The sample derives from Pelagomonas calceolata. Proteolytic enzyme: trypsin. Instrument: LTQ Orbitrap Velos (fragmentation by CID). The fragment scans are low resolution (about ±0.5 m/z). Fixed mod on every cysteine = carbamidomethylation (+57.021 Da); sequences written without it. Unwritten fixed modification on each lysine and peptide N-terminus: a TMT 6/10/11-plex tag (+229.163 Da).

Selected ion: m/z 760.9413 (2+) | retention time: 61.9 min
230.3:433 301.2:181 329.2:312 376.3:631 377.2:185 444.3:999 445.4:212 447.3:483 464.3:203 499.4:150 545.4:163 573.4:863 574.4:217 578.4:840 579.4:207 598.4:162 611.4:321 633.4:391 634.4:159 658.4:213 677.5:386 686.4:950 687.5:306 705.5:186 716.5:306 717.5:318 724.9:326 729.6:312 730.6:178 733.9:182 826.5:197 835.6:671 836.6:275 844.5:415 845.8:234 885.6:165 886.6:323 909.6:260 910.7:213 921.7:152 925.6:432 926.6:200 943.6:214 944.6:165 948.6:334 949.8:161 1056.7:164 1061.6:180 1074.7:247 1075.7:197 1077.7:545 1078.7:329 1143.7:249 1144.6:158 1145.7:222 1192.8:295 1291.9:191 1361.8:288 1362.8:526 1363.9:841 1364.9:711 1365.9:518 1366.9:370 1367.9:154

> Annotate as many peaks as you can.
- 301.2: a1
- 329.2: b1
- 376.3: y1
- 377.2: y1 M+1
- 444.3: b2
- 445.4: b2 M+1
- 447.3: y2
- 545.4: a3
- 573.4: b3
- 574.4: b3 M+1
- 578.4: y3
- 579.4: y3 M+1
- 658.4: a4
- 677.5: y4
- 686.4: b4
- 687.5: b4 M+1
- 826.5: b6-H2O
- 835.6: y6
- 836.6: y6 M+1
- 844.5: b6
- 925.6: b7-H2O
- 926.6: b7-H2O M+1
- 943.6: b7
- 944.6: b7 M+1
- 948.6: y7
- 949.8: y7 M+1
- 1056.7: b8-H2O
- 1074.7: b8
- 1075.7: b8 M+1
- 1077.7: y8
- 1078.7: y8 M+1
- 1145.7: b9
- 1192.8: y9

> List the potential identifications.
VDELASVMAK (prob. 0.99)

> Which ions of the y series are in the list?
y1, y2, y3, y4, y6, y7, y8 and y9.

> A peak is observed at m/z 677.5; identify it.
m/z 677.5: y4, the last 4 residues (VMAK), charge 1+.

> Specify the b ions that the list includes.
b1, b2, b3, b4, b6, b7, b8 and b9.